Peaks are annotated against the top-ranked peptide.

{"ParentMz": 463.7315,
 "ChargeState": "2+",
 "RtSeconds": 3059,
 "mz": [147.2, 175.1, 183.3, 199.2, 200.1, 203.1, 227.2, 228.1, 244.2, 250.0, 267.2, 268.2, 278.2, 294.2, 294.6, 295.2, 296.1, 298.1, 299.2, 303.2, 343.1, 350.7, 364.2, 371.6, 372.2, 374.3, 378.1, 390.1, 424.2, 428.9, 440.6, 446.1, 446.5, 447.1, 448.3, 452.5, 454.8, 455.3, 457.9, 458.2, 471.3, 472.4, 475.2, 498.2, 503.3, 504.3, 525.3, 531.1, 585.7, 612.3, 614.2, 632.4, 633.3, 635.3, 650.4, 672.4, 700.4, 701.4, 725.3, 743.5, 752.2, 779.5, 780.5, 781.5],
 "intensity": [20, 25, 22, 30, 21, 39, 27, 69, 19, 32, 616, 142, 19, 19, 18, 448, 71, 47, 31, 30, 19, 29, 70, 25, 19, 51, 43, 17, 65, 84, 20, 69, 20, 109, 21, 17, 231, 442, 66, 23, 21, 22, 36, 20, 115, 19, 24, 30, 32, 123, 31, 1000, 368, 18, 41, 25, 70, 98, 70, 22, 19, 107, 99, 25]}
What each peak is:
mz,ion
147.2,y1
267.2,a2
295.2,b2
303.2,y3
374.3,y4
424.2,b3
454.8,precursor-H2O^2
503.3,y5
504.3,y5+i
525.3,a4
632.4,y6
633.3,y6+i
779.5,y7
Sequence: FFEEAGVK
Posterior probability: 98%
Other possibilities: nothing close
Mods: none
Calculated monoisotopic mass: 925.4545 Da
Explained intensity: 55%
Bond coverage: 6 of 7
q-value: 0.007
Stretches of unproven order: G6-V7

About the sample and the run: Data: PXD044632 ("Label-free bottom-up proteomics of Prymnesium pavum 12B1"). Sample species: Prymnesium parvum. Experimental condition: strain: 12B1; material: lyophilized cell pellet; extract: tryptic peptides (urea/SDS lysate). For digestion, trypsin was used. Fragmentation: CID; instrument: Orbitrap Fusion. Fragments were measured at unit resolution, so match them within 0.5 m/z.